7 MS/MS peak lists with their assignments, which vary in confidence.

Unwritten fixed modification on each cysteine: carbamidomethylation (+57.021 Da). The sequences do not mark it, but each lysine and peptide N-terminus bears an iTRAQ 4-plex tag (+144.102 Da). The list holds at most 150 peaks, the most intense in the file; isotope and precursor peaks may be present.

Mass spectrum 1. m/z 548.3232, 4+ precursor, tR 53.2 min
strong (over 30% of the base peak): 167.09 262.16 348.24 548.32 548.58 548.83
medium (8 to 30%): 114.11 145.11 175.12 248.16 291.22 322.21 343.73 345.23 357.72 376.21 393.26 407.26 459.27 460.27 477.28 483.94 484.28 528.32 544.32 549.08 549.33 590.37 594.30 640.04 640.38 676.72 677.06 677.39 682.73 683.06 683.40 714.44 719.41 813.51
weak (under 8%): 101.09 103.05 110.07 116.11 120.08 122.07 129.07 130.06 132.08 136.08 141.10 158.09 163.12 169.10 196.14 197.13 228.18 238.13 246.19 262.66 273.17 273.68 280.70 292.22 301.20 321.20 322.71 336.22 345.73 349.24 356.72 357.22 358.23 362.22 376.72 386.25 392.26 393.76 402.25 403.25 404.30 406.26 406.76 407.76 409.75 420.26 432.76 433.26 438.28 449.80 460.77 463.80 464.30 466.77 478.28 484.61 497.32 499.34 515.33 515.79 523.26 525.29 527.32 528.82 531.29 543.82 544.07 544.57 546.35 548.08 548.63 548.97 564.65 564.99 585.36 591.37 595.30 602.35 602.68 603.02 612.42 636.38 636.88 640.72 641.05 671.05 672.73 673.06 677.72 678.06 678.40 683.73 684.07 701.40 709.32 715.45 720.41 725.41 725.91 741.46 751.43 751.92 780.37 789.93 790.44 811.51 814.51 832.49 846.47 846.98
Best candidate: QIILEKEETEELKR (99%)
Explained intensity: 39%
Peaks accounted for:
- reporter, 114.11
- reporter, 116.11
- whole tag, 145.11
- y1-NH3, 158.09
- y1, 175.12
- b1, 273.17
- y3++, 280.70
- y4-H2O++, 336.22
- y4++, 345.23
- y4++ 13C, 345.73
- b2, 386.25
- y5++, 409.75
- y6++, 460.27
- y6++ 13C, 460.77
- y9+++, 483.94
- y9+++ 13C, 484.28
- y9+++ 13C2, 484.61
- b3, 499.34
- y7-H2O++, 515.79
- p-H2O++++, 543.82
- p-NH3++++, 544.07
- p-NH3++++ 13C, 544.32
- p-NH3++++ 13C2, 544.57
- p++++, 548.32
- p++++ 13C, 548.58
- p++++ 13C2, 548.83
- p++++ 13C3, 549.08
- y11+++, 564.65
- y11+++ 13C, 564.99
- y12+++, 602.35
- b4, 612.42
- b8++, 636.38
- b8++ 13C, 636.88
- y13+++, 640.04
- y13+++ 13C, 640.38
- y13+++ 13C2, 640.72
- y13+++ 13C3, 641.05
- b13+++, 672.73
- b13+++ 13C, 673.06
- y9++, 725.41
- y9++ 13C, 725.91
- b5, 741.46
- b10++, 751.43
- b10++ 13C, 751.92
- y10++, 789.93
- y10++ 13C, 790.44
- y11++, 846.47
- y11++ 13C, 846.98

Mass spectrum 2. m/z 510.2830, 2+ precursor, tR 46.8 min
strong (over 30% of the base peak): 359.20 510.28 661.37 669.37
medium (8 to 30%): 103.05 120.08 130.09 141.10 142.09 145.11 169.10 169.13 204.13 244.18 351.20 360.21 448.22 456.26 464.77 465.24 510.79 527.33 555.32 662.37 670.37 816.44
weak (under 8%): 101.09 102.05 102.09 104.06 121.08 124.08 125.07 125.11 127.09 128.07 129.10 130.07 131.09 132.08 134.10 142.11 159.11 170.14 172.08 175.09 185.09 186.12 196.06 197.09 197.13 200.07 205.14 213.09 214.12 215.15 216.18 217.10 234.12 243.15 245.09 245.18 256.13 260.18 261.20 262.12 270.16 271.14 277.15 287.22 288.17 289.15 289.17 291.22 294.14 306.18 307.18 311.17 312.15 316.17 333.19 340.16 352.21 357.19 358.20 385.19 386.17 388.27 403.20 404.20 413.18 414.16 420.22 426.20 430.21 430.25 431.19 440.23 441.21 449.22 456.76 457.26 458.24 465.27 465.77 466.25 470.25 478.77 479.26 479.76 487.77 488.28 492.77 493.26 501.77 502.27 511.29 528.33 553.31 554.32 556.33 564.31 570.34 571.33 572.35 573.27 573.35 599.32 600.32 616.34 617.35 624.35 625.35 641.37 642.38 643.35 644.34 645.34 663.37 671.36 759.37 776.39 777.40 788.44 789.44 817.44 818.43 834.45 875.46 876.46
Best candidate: VDGSEPK (75%); alternatively something else (25%)
Peaks accounted for:
- whole tag, 145.11
- a1, 216.18
- b1, 244.18
- b1 13C, 245.18
- y1, 291.22
- b2, 359.20
- b2 13C, 360.21
- y2, 388.27
- p-NH3++, 501.77
- p-NH3++ 13C, 502.27
- p++, 510.28
- p++ 13C, 510.79
- p++ 13C2, 511.29
- y5-H2O, 643.35
- y5-NH3, 644.34
- y5-NH3 13C, 645.34
- y5, 661.37
- y5 13C, 662.37
- y5 13C2, 663.37
- y6-NH3, 759.37
- y6, 776.39
- y6 13C, 777.40

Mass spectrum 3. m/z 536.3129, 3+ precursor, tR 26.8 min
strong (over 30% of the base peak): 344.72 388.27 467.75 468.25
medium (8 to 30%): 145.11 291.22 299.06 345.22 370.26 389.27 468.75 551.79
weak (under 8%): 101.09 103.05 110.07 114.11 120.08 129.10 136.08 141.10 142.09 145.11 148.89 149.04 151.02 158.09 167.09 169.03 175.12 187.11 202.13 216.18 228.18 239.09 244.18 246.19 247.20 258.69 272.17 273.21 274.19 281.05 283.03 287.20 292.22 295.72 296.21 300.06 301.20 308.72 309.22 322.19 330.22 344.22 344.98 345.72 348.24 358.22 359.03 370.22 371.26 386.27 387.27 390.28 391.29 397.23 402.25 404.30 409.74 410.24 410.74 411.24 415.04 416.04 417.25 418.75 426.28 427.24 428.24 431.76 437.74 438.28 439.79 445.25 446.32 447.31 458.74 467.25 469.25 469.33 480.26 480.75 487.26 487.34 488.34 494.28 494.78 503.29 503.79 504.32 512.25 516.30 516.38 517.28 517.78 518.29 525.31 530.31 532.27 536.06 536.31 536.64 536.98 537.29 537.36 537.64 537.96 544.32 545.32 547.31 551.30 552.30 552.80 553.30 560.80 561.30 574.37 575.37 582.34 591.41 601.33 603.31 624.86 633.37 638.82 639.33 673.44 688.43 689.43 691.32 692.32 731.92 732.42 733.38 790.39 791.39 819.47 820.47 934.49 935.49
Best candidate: VKGDMDVSVPK (99%)
Explained intensity: 76%
Peaks accounted for:
- reporter, 114.11
- whole tag, 145.11
- internal-VS, 187.11
- a1, 216.18
- b1, 244.18
- b2++, 258.69
- y1-H2O, 273.21
- y1-NH3, 274.19
- b3++, 287.20
- y1, 291.22
- y1 13C, 292.22
- b4++, 344.72
- b4++ 13C, 345.22
- b4++ 13C2, 345.72
- y2-H2O, 370.26
- y2-H2O 13C, 371.26
- y2, 388.27
- y2 13C, 389.27
- b5++, 410.24
- b5++ 13C, 410.74
- b5++ 13C2, 411.24
- internal-KGD, 445.25
- b6-H2O++, 458.74
- b6++, 467.75
- b6++ 13C, 468.25
- b6++ 13C2, 468.75
- b6++ 13C3, 469.25
- y3-H2O, 469.33
- y3, 487.34
- y3 13C, 488.34
- b2, 516.38
- b7++, 517.28
- b7++ 13C, 517.78
- b7++ 13C2, 518.29
- p-H2O+++, 530.31
- p+++, 536.31
- p+++ 13C, 536.64
- p+++ 13C2, 536.98
- b8-H2O++, 551.79
- b8-H2O++ 13C, 552.30
- b8-H2O++ 13C2, 552.80
- b8-H2O++ 13C3, 553.30
- b8++, 560.80
- b8++ 13C, 561.30
- y4, 574.37
- y4 13C, 575.37
- b9-H2O++, 601.33
- y5, 673.44
- b4, 688.43
- b4 13C, 689.43
- b5, 819.47
- b5 13C, 820.47
- b6, 934.49
- b6 13C, 935.49

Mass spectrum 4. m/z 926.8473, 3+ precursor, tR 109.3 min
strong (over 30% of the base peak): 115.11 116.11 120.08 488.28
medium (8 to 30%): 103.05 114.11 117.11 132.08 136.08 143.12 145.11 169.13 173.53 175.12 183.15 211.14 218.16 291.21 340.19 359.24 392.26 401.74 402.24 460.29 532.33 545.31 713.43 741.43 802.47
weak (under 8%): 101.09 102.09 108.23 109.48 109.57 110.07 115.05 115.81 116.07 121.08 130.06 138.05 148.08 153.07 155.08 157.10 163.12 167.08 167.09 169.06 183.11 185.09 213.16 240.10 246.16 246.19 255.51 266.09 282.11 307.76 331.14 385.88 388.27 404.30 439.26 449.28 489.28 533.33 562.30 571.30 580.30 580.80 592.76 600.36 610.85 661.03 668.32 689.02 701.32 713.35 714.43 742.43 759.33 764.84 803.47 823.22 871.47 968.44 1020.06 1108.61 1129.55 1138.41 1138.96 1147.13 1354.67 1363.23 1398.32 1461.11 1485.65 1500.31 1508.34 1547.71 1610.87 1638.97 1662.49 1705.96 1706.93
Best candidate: TLEGPVPLEVIVIDQNDNRPIFR (90%)
Explained intensity: 53%
Peaks accounted for:
- reporter, 114.11
- reporter, 115.11
- reporter, 116.11
- reporter, 117.11
- imm F, 120.08
- imm F 13C, 121.08
- whole tag, 145.11
- y1, 175.12
- a1, 218.16
- b1, 246.16
- internal-PLE, 340.19
- b2, 359.24
- y6++, 401.74
- y6++ 13C, 402.24
- internal-VPLE, 439.26
- a3, 460.29
- b3, 488.28
- b3 13C, 489.28
- y4, 532.33
- y4 13C, 533.33
- b4, 545.31
- y9-H2O++, 571.30
- y9++, 580.30
- y9++ 13C, 580.80
- a6, 713.43
- a6 13C, 714.43
- b6, 741.43
- b6 13C, 742.43
- y6, 802.47
- y6 13C, 803.47
- y19-H2O++, 1108.61

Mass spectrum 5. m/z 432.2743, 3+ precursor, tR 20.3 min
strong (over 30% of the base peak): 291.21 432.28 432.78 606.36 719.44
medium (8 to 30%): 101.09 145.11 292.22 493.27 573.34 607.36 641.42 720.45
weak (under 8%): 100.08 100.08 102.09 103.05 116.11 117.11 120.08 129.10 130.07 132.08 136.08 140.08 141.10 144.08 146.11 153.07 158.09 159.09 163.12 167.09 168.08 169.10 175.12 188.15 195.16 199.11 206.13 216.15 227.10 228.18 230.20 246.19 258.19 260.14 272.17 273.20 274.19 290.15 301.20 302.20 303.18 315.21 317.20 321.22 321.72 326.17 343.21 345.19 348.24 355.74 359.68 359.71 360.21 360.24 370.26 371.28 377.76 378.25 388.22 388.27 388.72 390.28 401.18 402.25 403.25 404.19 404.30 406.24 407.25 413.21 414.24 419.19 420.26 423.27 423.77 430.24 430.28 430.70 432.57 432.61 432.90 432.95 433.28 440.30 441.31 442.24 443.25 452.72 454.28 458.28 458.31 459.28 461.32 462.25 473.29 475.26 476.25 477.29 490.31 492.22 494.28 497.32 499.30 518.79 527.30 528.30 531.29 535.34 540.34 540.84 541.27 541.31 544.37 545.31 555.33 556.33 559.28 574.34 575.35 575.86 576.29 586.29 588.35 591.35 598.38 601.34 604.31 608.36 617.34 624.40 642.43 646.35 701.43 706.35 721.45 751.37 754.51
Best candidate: APEVLPKPR (90%)
Explained intensity: 26%
Peaks accounted for:
- reporter, 116.11
- reporter, 117.11
- whole tag, 145.11
- whole tag 13C, 146.11
- y1-NH3, 158.09
- y1, 175.12
- a1, 188.15
- b1, 216.15
- y2, 272.17
- y4++, 321.22
- y4++ 13C, 321.72
- y5++, 377.76
- a3, 414.24
- p+++, 432.28
- p+++ 13C, 432.61
- p+++ 13C2, 432.95
- b3, 442.24
- b3 13C, 443.25
- y8++, 540.34
- y8++ 13C, 540.84
- b4, 541.31
- y3, 544.37
- y4-NH3, 624.40
- y4, 641.42
- y4 13C, 642.43
- y5, 754.51

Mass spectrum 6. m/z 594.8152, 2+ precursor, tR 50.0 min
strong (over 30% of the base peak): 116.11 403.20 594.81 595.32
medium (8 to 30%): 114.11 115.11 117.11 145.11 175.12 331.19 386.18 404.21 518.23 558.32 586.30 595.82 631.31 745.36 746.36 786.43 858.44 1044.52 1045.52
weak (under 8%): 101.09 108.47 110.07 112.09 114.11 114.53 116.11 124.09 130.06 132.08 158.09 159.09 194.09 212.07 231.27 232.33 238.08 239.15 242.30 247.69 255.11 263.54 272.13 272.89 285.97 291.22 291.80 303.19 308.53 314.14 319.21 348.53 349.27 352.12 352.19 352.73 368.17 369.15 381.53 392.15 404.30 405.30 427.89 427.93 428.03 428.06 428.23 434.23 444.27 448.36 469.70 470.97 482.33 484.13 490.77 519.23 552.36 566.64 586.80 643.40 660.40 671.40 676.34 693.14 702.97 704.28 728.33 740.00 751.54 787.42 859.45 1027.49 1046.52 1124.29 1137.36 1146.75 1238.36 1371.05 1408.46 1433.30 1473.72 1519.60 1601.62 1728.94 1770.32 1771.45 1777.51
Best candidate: WINLDNNR (99%)
Explained intensity: 76%
Peaks accounted for:
- imm R-NH3, 112.09
- reporter, 114.11
- reporter, 114.11
- reporter, 115.11
- reporter, 116.11
- reporter, 116.11
- reporter, 117.11
- whole tag, 145.11
- y1-NH3, 158.09
- imm W, 159.09
- y1, 175.12
- y2-NH3, 272.13
- a1, 303.19
- b1, 331.19
- y3-NH3, 386.18
- y3, 403.20
- y3 13C, 404.21
- b2, 444.27
- y4, 518.23
- y4 13C, 519.23
- b3, 558.32
- p-NH3++, 586.30
- p-NH3++ 13C, 586.80
- p++, 594.81
- p++ 13C, 595.32
- p++ 13C2, 595.82
- y5, 631.31
- a4, 643.40
- b4, 671.40
- y6-NH3, 728.33
- y6, 745.36
- y6 13C, 746.36
- b5, 786.43
- y7, 858.44
- y7 13C, 859.45

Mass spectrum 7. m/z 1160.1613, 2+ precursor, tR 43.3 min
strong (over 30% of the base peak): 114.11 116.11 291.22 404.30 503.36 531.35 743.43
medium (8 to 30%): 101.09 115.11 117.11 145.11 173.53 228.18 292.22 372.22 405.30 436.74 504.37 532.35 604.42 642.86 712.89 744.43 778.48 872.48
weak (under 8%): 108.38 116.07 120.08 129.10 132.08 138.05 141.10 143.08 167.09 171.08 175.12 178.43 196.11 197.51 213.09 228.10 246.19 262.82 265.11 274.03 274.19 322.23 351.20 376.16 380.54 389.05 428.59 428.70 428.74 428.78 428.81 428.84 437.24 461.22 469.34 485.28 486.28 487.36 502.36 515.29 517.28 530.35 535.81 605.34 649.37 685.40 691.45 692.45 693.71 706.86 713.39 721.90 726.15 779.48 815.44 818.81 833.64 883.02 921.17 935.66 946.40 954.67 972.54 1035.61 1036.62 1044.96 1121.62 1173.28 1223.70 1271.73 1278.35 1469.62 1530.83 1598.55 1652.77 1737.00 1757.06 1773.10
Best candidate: GGKPDEVVVDGTVSSTVLK (99%)
Explained intensity: 69%
Peaks accounted for:
- reporter, 114.11
- reporter, 115.11
- reporter, 116.11
- reporter, 117.11
- whole tag, 145.11
- internal-PD, 213.09
- y1-NH3, 274.19
- y1, 291.22
- y1 13C, 292.22
- y2, 404.30
- y2 13C, 405.30
- internal-KPD, 485.28
- a3, 503.36
- a3 13C, 504.37
- b3, 531.35
- b3 13C, 532.35
- y4, 604.42
- b10++, 642.86
- y5, 691.45
- y5 13C, 692.45
- b12-H2O++, 712.89
- b12-H2O++ 13C, 713.39
- b12++, 721.90
- b5, 743.43
- b5 13C, 744.43
- y6, 778.48
- y6 13C, 779.48
- b6, 872.48
- y9, 1035.61
- y9 13C, 1036.62

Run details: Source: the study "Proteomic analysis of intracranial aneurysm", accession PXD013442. Sample species: Homo sapiens. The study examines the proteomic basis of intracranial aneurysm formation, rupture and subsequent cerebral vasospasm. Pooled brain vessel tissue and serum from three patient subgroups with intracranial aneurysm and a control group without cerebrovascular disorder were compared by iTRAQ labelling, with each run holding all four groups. The proteins underwent trypsin digestion. Tandem mass spectra were obtained on LTQ Orbitrap by means of HCD fragmentation.